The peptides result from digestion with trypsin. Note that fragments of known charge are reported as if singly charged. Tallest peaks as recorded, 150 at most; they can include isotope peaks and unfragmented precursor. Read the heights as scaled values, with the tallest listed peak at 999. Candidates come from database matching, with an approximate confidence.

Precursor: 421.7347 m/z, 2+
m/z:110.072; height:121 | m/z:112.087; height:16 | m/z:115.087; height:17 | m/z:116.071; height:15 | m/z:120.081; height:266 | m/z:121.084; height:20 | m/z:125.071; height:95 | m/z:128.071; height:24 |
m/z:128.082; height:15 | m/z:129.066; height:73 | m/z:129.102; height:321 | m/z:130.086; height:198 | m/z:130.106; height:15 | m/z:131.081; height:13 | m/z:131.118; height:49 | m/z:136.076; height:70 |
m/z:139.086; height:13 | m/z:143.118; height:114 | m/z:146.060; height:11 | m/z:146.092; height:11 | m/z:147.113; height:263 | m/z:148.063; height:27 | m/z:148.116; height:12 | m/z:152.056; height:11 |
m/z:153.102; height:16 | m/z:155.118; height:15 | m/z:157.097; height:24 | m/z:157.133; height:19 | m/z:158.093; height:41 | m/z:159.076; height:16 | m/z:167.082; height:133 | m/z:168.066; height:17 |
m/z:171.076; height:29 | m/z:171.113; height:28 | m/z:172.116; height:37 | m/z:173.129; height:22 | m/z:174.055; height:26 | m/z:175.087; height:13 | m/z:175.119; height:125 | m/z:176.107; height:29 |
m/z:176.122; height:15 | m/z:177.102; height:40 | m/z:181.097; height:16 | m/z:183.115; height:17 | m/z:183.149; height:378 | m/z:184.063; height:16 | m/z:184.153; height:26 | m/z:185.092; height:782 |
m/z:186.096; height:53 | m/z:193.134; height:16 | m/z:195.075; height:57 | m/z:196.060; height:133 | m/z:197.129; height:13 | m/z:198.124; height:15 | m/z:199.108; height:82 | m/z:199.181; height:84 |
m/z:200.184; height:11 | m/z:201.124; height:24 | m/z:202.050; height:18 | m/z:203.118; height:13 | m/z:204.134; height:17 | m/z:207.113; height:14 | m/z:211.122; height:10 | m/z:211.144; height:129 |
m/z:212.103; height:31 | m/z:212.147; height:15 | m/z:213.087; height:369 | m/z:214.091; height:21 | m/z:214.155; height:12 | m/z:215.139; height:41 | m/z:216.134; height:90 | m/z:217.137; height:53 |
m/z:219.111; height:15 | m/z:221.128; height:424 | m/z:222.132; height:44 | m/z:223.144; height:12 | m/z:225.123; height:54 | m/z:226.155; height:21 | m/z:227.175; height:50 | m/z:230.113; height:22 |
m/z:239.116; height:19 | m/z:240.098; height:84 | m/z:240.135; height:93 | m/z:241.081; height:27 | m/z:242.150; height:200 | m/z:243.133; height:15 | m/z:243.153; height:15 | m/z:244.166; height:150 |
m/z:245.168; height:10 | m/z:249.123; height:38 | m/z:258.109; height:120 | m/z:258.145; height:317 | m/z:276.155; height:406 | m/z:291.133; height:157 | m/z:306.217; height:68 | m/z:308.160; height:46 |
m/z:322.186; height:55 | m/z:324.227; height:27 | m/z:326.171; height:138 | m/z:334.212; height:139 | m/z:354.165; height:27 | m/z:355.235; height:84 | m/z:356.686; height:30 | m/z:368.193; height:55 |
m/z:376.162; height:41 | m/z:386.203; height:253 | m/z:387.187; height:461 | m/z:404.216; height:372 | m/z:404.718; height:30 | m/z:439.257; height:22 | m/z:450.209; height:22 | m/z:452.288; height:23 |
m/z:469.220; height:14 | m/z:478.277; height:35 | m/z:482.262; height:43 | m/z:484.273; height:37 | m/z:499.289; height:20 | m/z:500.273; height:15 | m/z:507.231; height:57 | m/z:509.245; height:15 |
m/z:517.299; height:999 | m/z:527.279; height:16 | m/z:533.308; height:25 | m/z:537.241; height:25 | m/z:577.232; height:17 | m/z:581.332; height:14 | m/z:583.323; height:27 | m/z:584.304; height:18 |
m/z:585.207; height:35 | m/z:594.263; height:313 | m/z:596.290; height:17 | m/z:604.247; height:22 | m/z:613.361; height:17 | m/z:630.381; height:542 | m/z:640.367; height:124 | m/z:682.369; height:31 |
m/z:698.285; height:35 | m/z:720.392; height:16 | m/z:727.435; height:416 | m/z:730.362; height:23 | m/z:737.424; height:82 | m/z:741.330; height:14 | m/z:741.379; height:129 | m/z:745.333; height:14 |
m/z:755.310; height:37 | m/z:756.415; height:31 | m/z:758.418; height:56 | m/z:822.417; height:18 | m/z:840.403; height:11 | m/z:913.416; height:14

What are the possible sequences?
DPILQEK [0.99]

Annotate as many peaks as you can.
| m/z | ion |
|---|---|
| 147.113 | y1 +K |
| 276.155 | y2 +E |
| 404.216 | y3 +Q |
| 517.299 | y4 +L |
| 630.381 | y5 +I |
| 727.435 | y6 +P |
| 213.087 | b2 +DP |
| 326.171 | b3 +I |
| 439.257 | b4 +L |
| 129.102 | y1-H2O |
| 130.086 | y1-NH3 |
| 258.145 | y2-H2O |
| 386.203 | y3-H2O |
| 387.187 | y3-NH3 |
| 499.289 | y4-H2O |
| 500.273 | y4-NH3 |
| 613.361 | y5-NH3 |
| 195.075 | b2-H2O |
| 308.160 | b3-H2O |
| 185.092 | a2 |
| 183.149 | int(PI-CO) |
| 199.181 | int(IL-CO) |
| 211.144 | int(PI) |
| 214.155 | int(LQ-CO) |
| 227.175 | int(IL) |
| 230.113 | int(QE-CO) |
| 240.098 | int(QE-H2O) |
| 242.150 | int(LQ) |
| 258.109 | int(QE) |
| 324.227 | int(PIL) |
| 355.235 | int(ILQ) |
| 452.288 | int(PILQ) |
| 484.273 | int(ILQE) |
| 581.332 | int(PILQE) |
| 130.106 | y1-H2O isotope |
| 148.116 | y1 isotope |
| 184.153 | int(PI-CO) isotope |
| 186.096 | a2 isotope |
| 200.184 | int(IL-CO) isotope |
| 212.147 | int(PI) isotope |
| 214.091 | b2 isotope |
| 243.153 | int(LQ) isotope |

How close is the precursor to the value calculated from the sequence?
The m/z should be 421.7345 in theory, so the error is +0.4 ppm.

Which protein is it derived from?
Protein mahjong (LOC118278579, A0A9R0E6Q5, Spodoptera frugiperda), residues 775 to 781; it is shared, with other genes numbering 1.

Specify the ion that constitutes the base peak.
m/z: 517.299 | Ion: y4 | Description: the last 4 residues (LQEK), charge 1+

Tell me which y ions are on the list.
y1, y2, y3, y4, y5 and y6.